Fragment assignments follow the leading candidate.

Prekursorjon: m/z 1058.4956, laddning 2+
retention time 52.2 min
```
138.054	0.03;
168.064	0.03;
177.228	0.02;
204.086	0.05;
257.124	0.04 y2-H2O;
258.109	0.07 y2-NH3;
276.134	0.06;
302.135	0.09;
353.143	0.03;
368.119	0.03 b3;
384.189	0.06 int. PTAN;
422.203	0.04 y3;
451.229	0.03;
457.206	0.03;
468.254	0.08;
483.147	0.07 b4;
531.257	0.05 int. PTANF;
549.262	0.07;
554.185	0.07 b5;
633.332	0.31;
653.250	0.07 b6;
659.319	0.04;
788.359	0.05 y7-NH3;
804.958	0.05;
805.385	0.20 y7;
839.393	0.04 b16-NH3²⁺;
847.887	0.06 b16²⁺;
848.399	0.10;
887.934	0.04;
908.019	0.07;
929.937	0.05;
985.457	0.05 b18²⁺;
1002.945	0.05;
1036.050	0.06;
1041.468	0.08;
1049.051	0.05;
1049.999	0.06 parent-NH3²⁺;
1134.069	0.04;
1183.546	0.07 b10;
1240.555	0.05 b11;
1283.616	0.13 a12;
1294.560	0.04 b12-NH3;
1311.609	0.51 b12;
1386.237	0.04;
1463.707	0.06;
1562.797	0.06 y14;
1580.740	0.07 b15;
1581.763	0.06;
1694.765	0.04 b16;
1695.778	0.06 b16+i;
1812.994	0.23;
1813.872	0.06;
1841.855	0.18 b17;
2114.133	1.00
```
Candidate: DDHDAVLRFNGAPTANFQQ (confidence 99%)
PTMs: none | Formula: C91H134N28O31 | Mass error: -0.2 ppm | Bond coverage: 11 of 18 | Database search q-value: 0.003 | Protein's organism: Homo sapiens | Neutral mass: 2114.977 Da | Order not shown by the fragments: D1-H3, L7-N10, P13-A15

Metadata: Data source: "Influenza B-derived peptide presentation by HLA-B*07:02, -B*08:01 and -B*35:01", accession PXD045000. The sample comes from Homo sapiens. Peptides analyzed as is, no protease digest. The mass spectrometer used for acquisition was Q Exactive.